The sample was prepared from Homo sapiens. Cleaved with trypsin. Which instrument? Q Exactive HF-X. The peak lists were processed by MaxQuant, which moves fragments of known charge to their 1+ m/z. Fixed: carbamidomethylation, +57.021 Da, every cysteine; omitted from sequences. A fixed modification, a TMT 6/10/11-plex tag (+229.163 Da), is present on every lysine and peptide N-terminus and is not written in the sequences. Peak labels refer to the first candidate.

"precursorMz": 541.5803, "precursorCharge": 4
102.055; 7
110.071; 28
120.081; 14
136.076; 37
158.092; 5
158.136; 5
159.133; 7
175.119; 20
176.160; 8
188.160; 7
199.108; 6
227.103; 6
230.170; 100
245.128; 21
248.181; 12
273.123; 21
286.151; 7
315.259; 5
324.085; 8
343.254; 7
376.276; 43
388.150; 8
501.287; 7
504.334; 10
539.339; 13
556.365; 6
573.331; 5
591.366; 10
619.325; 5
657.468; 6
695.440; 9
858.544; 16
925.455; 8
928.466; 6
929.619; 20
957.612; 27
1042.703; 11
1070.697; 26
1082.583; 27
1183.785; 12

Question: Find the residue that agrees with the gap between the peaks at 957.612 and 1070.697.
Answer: They sit 113.085 apart, and that matches leucine or isoleucine (L/I) (residue mass 113.084).

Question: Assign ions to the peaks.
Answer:
- 376.276: y1
- 591.366: y4
- 501.287: b3
- 858.544: b4
- 957.612: b5
- 1070.697: b6
- 1183.785: b7
- 929.619: a5
- 1042.703: a6
- 102.055: imm E
- 136.076: imm Y
- 230.170: intact tag

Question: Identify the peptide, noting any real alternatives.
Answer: VGDKVLLPEYGGTK
ID confidence: 0.99
Could also be: none in contention

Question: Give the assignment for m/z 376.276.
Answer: It is y1 at m/z 376.276: the last residue (K), charge 1+.

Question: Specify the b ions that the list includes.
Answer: b3, b4, b5, b6 and b7.

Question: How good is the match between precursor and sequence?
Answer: The calculated m/z comes out at 541.5803, for an error of +0.1 ppm.

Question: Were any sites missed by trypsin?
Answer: Cleavage was missed after K4, for a total of 1.